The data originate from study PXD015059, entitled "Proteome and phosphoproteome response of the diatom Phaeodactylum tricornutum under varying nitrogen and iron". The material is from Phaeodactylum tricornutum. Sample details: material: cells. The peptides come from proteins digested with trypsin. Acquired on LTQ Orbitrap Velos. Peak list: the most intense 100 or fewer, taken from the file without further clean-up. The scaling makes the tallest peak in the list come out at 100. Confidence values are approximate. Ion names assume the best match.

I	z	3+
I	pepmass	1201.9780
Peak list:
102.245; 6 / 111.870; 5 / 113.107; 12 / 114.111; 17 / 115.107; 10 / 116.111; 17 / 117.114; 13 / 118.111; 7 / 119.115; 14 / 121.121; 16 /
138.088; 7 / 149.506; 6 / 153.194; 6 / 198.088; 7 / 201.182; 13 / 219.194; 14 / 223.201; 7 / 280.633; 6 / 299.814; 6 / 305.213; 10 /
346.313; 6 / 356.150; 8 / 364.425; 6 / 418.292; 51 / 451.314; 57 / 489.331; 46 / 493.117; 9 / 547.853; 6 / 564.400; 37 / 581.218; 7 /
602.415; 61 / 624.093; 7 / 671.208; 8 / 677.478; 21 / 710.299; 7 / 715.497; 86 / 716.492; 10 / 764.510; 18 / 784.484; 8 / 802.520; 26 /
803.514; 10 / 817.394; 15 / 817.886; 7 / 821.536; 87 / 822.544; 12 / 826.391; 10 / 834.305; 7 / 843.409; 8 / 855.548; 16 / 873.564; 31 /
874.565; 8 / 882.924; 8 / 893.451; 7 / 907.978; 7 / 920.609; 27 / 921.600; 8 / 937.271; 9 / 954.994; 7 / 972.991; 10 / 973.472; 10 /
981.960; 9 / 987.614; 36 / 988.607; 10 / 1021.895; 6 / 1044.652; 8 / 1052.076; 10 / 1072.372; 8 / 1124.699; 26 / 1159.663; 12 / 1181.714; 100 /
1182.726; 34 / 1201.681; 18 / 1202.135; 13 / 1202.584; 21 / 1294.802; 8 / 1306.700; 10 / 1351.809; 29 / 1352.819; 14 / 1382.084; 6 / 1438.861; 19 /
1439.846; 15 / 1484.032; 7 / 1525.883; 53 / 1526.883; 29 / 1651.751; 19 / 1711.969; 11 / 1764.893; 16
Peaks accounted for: 113.11 reporter ion | 114.11 reporter ion | 115.11 reporter ion | 116.11 reporter ion | 117.11 reporter ion | 118.11 reporter ion | 119.12 reporter ion | 121.12 reporter ion | 305.21 intact tag | 418.29 b1 | 451.31 y1 | 489.33 b2 | 564.40 y2 | 602.42 b3 | 677.48 y3 | 715.50 b4 | 764.51 y4 | 802.52 b5 | 821.54 y5 | 822.54 y5 isotope | 855.55 b6-H2O | 873.56 b6 | 874.57 b6 isotope | 920.61 y6 | 987.61 b7 | 1044.65 b8 | 1124.70 y8 | 1159.66 b9 | 1181.71 y9 | 1182.73 y9 isotope | 1294.80 y10 | 1306.70 b10 | 1351.81 y11 | 1352.82 y11 isotope | 1438.86 y12 | 1525.88 y13 | 1526.88 y13 isotope | 1651.75 b13 | 1711.97 y15 | 1764.89 b14
Peptide: [+304.2054]-LAILSANGDM[+15.9949]DDDLQSVSSGIGGFVGSLLK[+304.2054], probability 99%
Mods: an iTRAQ 8-plex tag on the N-terminus, oxidation on M10 and an iTRAQ 8-plex tag on K30
Chemical formula: C142[13C]14H259N39[15N]2O53S
Calculated monoisotopic mass: 3602.8963 Da
Bond coverage: 25 of 29
Protein: Uncharacterized protein (PHATRDRAFT_47134, B7G2L2)
Position in protein: 322-351
Species: Phaeodactylum tricornutum
Observed mass: 3602.912 Da
Order not shown by the fragments: S16-V17, G23-F24